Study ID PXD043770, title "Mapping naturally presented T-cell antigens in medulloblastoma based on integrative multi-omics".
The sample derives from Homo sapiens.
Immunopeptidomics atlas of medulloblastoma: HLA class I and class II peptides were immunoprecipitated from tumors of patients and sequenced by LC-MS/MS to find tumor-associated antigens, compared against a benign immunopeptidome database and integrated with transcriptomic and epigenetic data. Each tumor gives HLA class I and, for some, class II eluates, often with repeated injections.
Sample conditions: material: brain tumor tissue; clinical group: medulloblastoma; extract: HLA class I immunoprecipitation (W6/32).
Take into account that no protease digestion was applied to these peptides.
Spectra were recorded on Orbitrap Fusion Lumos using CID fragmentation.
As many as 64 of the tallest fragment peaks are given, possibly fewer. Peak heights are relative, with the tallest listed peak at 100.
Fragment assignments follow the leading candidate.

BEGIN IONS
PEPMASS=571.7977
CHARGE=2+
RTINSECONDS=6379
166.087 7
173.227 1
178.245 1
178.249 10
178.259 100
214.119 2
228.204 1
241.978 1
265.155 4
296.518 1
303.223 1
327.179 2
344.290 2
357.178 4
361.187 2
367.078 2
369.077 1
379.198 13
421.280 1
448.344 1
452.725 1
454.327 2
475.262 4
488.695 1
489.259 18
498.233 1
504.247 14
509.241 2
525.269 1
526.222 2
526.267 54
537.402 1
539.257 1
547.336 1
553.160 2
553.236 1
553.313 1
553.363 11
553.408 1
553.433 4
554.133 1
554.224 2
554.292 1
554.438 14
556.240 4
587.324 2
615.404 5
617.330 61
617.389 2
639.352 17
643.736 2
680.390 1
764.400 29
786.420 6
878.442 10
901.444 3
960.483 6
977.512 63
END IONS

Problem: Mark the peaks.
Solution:
y1 +F	166.087
y2 +V	265.155
y3 +N	379.198
y4 +F	526.267
y5 +L	639.352
y6 +F	786.420
y7 +D	901.444
b4	357.178
b5 +F	504.247
b6 +L	617.330
b7 +F	764.400
b8 +N	878.442
b9 +V	977.512
y3-H2O	361.187
y4-NH3	509.241
b9-NH3	960.483
internal-NV	214.119

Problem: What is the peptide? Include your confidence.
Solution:
* AVADFLFNVF (confidence 0.99)

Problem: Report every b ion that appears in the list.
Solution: b4, b5, b6, b7, b8 and b9.